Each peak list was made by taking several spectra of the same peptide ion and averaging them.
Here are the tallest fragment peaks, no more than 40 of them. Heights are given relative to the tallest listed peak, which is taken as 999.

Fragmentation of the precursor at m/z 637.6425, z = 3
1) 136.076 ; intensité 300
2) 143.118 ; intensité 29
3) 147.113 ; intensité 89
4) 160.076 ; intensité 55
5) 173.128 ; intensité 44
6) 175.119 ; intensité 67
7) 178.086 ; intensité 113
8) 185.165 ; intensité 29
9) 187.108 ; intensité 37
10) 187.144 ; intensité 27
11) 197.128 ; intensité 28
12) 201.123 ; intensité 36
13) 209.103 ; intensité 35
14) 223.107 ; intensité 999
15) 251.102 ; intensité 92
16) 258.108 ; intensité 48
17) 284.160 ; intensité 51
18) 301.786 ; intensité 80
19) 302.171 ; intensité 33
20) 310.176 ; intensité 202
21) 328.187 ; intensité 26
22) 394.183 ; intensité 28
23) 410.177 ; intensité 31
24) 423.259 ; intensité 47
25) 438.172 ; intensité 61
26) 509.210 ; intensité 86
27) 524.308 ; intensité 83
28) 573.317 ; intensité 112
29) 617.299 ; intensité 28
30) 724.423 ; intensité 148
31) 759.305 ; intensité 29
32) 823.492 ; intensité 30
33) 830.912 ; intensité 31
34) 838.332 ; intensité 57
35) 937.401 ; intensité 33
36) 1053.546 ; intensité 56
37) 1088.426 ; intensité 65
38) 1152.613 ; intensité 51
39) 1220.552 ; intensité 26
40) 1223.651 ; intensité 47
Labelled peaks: y1 at 147.113; y2 at 310.176; y3 at 423.259; y4 at 524.308; y6 at 724.423; y7 at 823.492; y9 at 1053.546; y10 at 1152.613; y11 at 1223.651; y15++ at 830.912; b2 at 251.102; b7 at 759.305; b10 at 1088.426; a2 at 223.107; int SL-CO at 173.128; int VS at 187.108; int SL at 201.123; int HA at 209.103; int SLT-H2O at 284.160; int SLT at 302.171; int GQHA at 394.183; int DGQH at 438.172; imm. Y at 136.076
Peptide matches:
  SYDGQHAVDDVSLTIYK 99%
Mods: none
Molecular formula: C84H127N21O30
Theoretical neutral mass: 1909.9058 Da
Explained intensity: 75%
Cleavages seen: 10 of 16
Protein: Putrescine transport ATP-binding protein PotG (potG, P31134)
Protein positions: 28-44
Taxon: Escherichia coli
Order taken from the database: S1-Y2, D3-H6, S12-L13

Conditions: The sample under study is from Escherichia coli. Which fragmentation method? HCD.